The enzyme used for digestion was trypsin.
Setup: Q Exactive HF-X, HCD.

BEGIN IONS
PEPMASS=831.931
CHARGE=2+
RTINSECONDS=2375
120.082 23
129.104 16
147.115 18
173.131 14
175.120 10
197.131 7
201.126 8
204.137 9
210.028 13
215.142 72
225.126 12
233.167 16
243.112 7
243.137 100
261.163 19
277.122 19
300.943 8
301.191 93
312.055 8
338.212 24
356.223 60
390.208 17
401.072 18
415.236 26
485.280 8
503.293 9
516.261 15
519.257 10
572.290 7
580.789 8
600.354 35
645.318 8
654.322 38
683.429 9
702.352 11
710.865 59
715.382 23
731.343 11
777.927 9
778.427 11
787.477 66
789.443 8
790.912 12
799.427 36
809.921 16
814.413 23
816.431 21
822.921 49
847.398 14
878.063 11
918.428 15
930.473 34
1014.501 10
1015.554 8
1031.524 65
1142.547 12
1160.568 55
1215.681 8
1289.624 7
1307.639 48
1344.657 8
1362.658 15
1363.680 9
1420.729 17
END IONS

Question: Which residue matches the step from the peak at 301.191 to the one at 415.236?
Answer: Between the peaks lies a gap of 114.045, matching asparagine (N), for which the residue mass is 114.043.

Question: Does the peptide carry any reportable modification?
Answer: Negative.

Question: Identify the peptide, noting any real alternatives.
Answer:
- EILFETNTDGKNPGK	99%

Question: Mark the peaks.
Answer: 120.082 Imm-F, 129.104 y1-H2O, 147.115 y1, 204.137 y2, 215.142 a2, 225.126 b2-H2O, 233.167 internal LF-CO, 243.137 b2, 261.163 internal LF, 277.122 internal FE, 301.191 y3, 338.212 b3-H2O, 356.223 b3, 390.208 internal LFE, 415.236 y4, 485.280 b4-H2O, 503.293 b4, 516.261 y10^2, 580.789 y11^2, 600.354 y6, 645.318 y12-H2O^2, 654.322 y12^2, 702.352 y13-NH3^2, 710.865 y13^2, 715.382 y7, 816.431 y8, 822.921 precursor-H2O^2, 930.473 y9, 1014.501 y10-NH3, 1031.524 y10, 1160.568 y11, 1289.624 y12-H2O, 1307.639 y12, 1344.657 b12-H2O, 1362.658 b12, 1420.729 y13

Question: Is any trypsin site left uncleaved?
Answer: Missed cleavages: 1; C-terminal to K11.

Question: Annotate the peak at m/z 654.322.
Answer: m/z 654.322 corresponds to y12^2, i.e. the last 12 residues (FETNTDGKNPGK), charge 2+.